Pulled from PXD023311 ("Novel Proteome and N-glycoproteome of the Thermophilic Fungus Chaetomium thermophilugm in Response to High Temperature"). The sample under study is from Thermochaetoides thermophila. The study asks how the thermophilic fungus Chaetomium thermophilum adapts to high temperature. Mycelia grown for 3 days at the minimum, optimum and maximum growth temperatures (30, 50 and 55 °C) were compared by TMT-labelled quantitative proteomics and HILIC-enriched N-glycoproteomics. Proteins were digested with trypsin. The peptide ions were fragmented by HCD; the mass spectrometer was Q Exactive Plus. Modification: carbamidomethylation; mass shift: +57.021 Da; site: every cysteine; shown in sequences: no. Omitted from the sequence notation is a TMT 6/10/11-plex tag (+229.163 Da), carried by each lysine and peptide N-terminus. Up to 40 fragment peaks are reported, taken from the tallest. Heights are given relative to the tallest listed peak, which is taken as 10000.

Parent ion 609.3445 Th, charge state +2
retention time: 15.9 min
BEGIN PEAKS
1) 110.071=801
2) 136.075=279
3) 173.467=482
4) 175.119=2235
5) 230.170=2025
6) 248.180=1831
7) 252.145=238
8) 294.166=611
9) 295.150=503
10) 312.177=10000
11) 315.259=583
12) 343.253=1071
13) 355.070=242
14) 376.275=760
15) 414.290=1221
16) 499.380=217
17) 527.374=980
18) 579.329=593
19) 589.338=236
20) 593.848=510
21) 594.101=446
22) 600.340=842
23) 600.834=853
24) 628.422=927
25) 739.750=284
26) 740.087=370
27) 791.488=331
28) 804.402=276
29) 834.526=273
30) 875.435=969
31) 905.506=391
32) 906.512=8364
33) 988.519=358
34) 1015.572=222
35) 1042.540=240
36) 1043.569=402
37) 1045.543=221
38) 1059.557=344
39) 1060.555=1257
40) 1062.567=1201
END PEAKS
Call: LALTYDHR (confidence 0.99)
Chemical formula: C52[13C]4H89N14[15N]O15
Calculated mass: 1216.6767 Da
Precursor mass error: -1.9 ppm
Intensity explained: 77%
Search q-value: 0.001
From protein: dihydrolipoyllysine-residue succinyltransferase (CTHT_0048180, G0SAX9)
Position in protein: 387-394
Species: Chaetomium thermophilum
Specificity: one end was not made by the enzyme
Residues the ladder does not order: none
Annotated peaks: imm H 110.071, imm Y 136.075, y1+ 175.119, cleaved tag 230.170, y2-H2O+ 294.166, y2-NH3+ 295.150, y2+ 312.177, a1+ 315.259, b1+ 343.253, b2+ 414.290, a3+ 499.380, b3+ 527.374, precursor-H2O++ 600.340, precursor-NH3++ 600.834, b4+ 628.422, b5+ 791.488, y6+ 804.402, y7+ 875.435, b6+ 906.512, a7+ 1015.572, b7+ 1043.569